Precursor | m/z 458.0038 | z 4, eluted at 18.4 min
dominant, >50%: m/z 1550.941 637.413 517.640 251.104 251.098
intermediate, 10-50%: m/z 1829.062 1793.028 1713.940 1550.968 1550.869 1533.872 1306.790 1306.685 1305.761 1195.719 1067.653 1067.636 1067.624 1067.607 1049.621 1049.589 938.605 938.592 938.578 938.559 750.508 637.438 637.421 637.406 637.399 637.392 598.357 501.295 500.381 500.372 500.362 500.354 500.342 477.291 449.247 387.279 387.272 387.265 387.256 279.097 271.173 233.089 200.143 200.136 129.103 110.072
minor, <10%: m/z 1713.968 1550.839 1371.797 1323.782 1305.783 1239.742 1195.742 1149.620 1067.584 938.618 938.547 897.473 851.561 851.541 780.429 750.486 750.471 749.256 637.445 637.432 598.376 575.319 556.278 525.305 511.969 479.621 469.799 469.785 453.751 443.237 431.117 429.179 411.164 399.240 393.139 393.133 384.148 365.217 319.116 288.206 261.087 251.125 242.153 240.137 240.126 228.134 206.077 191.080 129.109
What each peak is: 288.206 is y(2), 387.272 is y(3), 500.354 is y(4), 637.413 is y(5), 750.508 is y(6), 851.541 is y(7), 938.578 is y(8), 469.799 is y(8)^2, 1067.624 is y(9), 1195.719 is y(10), 598.357 is y(10)^2, 399.240 is y(10)^3, 1323.782 is y(11), 479.621 is y(12)^3, 1550.869 is y(13), 517.640 is y(13)^3, 1713.968 is y(14), 279.097 is b(2), 393.139 is b(3), 271.173 is y(2)-NH3, 1049.621 is y(9)-H2O, 525.305 is y(9)-H2O^2, 1305.761 is y(11)-H2O, 1533.872 is y(13)-NH3, 261.087 is b(2)-H2O, 251.104 is a(2), 453.751 is prec-NH3^4, 110.072 is imm H
Possible identities: {"DYNIQKESTLHLVLR": "99%"}
Modifications: none
Monoisotopic mass: 1827.9843 Da
Mass error: +1.0 ppm
Explained intensity: 39%
Bonds covered: 13 of 14
Observed mass: 1827.986 Da

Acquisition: Sample source (organism): Homo sapiens. Note that the peptides were measured with no protease digestion. Data were collected on TripleTOF 5600.